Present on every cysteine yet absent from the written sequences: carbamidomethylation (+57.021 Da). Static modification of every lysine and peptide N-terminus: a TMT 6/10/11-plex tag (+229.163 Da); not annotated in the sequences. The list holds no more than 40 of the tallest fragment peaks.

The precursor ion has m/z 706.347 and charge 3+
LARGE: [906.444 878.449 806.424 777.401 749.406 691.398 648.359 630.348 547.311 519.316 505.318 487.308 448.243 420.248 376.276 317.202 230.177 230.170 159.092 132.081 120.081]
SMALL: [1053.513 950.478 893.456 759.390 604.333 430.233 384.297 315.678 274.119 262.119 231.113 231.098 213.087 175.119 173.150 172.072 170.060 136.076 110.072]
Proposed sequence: SMVTEEFNGSDWEK
Posterior probability: 0.99
Could also be: none close
Elemental formula: C87[13C]8H143N19[15N]2O31S; Calculated monoisotopic mass: 2116.0189 Da; Taxon: Homo sapiens; Precursor neutral mass: 2116.019 Da; Residues whose order the peaks leave open: none
Annotation:
immonium F 120.081
immonium W 159.092
internal NG 172.072
internal TE-H2O 213.087
tag ion 230.170
internal TE 231.098
internal FN 262.119
b(1) 317.202
y(1) 376.276
a(2) 420.248
b(2)-H2O 430.233
b(2) 448.243
y(2)-H2O 487.308
y(2) 505.318
a(3) 519.316
b(3) 547.311
b(4)-H2O 630.348
b(4) 648.359
y(3) 691.398
a(5) 749.406
b(5)-H2O 759.390
b(5) 777.401
y(4) 806.424
a(6) 878.449
y(5) 893.456
b(6) 906.444
y(6) 950.478
b(7) 1053.513

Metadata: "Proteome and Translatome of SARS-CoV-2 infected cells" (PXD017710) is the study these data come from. Organism of origin: Homo sapiens. Sample details: run type: fraction series; material: cells; fraction: 3. enzyme=trypsin. MS instrument: Q Exactive HF | fragmentation: HCD.